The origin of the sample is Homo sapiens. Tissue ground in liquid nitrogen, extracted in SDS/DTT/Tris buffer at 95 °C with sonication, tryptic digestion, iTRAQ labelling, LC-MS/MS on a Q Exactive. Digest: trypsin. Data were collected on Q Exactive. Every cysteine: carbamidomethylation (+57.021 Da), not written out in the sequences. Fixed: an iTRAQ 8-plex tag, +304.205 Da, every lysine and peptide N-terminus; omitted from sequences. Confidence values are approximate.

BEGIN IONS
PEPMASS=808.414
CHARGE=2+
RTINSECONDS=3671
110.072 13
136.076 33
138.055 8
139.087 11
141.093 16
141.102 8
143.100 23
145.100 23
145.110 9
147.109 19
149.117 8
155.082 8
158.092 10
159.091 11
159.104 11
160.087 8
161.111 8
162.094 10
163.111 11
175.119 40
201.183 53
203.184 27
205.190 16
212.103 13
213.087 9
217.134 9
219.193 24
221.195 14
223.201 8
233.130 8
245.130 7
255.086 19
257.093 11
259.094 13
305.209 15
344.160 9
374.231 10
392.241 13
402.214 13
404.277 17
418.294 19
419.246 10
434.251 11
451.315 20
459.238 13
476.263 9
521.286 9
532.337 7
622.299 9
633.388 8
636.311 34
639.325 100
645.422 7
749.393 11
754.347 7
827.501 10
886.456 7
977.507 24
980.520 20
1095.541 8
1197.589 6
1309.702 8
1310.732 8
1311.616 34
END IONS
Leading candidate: SEDLLDYGPFR (0.99)
Mods: only the fixed ones
Calculated monoisotopic mass: 1614.8196 Da
Intensity explained: 37%
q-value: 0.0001
Source protein: Dolichyl-diphosphooligosaccharide--protein glycosyltransferase subunit 1 (RPN1, P04843)
Precursor neutral mass: 1614.813 Da
Stretches of unproven order: P9-F10
Peaks accounted for: 639.325 (y5+); 175.119 (y1+); 636.311 (b3+); 136.076 (imm(Y)); 977.507 (b6+); 980.520 (y8+); 459.238 (y4-NH3+); 402.214 (y3-NH3+); 392.241 (b1+); 749.393 (b4+); 419.246 (y3+); 158.092 (y1-NH3+); 622.299 (y5-NH3+); 521.286 (b2+); 476.263 (y4+); 1095.541 (y9+); 754.347 (y6+); 1197.589 (b8+)